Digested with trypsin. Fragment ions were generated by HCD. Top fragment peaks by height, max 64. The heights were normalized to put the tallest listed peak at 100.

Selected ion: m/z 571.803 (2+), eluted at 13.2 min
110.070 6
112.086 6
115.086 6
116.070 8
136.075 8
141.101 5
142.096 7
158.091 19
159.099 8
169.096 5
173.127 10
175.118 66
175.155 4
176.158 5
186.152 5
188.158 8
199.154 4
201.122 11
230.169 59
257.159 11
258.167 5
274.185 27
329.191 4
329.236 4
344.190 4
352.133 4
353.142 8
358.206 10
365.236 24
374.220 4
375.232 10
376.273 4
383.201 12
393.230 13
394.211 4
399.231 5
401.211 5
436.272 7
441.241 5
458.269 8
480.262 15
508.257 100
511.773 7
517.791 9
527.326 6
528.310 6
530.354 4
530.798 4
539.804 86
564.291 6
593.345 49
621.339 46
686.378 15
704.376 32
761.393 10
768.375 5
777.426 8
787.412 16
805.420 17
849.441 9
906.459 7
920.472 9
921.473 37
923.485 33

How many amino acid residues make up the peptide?
It has 7 residues.

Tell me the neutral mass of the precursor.
First m/z − 1.00728, then × 2: 1141.591 Da.

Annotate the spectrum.
mz,ion
175.118,y1
274.185,y2
375.232,y3
393.230,b1
508.257,b2
621.339,b3
768.375,b4
158.091,y1-NH3
257.159,y2-NH3
358.206,y3-NH3
458.269,y4-CH4SO
686.378,y6-CH4SO
704.376,b4-CH4SO
805.420,b5-CH4SO
365.236,a1
480.262,a2
593.345,a3
539.804,precursor-CH4SO++
173.127,internal-TV-CO
201.122,internal-TV
112.086,immonium R-NH3
136.075,immonium Y
230.169,cleaved tag

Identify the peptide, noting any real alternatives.
1. [TMT6plex]-YDIM[Oxidation]TVR 99%

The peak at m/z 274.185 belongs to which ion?
The peak at m/z 274.185 is the ion y2, which here means the last 2 residues (VR), charge 1+.

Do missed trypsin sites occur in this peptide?
It has none.

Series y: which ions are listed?
y1, y2 and y3.